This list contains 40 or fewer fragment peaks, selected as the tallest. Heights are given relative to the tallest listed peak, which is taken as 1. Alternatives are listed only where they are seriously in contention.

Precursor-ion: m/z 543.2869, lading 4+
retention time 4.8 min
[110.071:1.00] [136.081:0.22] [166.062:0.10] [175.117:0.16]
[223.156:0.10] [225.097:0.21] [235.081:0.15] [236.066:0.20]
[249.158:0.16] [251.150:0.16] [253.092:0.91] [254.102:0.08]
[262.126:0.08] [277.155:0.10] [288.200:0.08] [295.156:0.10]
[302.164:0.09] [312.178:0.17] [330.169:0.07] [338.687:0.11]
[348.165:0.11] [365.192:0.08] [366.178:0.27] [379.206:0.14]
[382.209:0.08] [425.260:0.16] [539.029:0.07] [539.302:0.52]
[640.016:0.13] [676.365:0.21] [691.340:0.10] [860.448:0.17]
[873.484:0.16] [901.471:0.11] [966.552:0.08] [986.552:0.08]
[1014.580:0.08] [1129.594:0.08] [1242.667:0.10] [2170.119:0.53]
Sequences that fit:
  DHLYLEREPLVEHNIHR | 0.99
Mods: none
Formula: C96H148N30O28
Calculated monoisotopic mass: 2169.1079 Da
Precursor error: +4.9 ppm
Bonds covered: 8 of 16
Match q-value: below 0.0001
Measured neutral mass: 2169.118 Da
Order taken from the database: D1-H2, Y4-L10, V11-E12
Marked peaks:
110.071: imm. H
253.092: b2
2170.119: precursor
539.302: y4
366.178: b3
225.097: a2
676.365: y5
312.178: y2
175.117: y1
251.150: HL internal
249.158: LY-CO internal
425.260: y3
235.081: b2-H2O
640.016: y15+++
348.165: b3-H2O
338.687: y5++
277.155: LY internal
223.156: HL-CO internal
295.156: y2-NH3
302.164: y7+++
365.192: HNI internal
539.029: precursor-NH3++++
330.169: y5-NH3++

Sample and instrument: Protease: trypsin. The peptides were measured on TripleTOF 5600.